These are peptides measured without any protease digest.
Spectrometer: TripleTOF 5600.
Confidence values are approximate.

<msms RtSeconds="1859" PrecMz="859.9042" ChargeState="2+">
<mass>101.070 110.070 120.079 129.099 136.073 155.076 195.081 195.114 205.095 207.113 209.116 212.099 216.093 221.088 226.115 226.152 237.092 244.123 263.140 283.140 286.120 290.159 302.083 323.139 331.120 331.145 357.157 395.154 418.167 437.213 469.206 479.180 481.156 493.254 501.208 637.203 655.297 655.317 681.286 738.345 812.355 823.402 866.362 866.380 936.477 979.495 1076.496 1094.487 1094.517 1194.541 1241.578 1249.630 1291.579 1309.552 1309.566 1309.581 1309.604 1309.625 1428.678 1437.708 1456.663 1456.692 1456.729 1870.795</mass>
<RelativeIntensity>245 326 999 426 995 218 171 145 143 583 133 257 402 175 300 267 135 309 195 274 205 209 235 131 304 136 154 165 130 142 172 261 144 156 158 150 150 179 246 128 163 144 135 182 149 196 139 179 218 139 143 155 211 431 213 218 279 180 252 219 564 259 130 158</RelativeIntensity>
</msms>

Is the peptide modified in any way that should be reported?
No reportable modification.

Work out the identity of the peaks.
263.140 [y2 +ML], 216.093 [b2 +SQ], 331.120 [b3 +D], 823.402 [b8], 936.477 [b9 +L], 1194.541 [b11 +EE], 1309.566 [b12 +D], 655.297 [b12++], 1456.663 [b13 +F], 1291.579 [b12-H2O], 437.213 [int. HGLE], 101.070 [Q immonium], 110.070 [H immonium], 120.079 [F immonium]

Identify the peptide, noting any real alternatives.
{"SQDLGQHGLEEDFML": "secure"}

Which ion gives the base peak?
The peak at m/z 120.079 is the ion F immonium, which here means the immonium ion of phenylalanine.

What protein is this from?
Serglycin (SRGN, P10124), residues 144 to 158.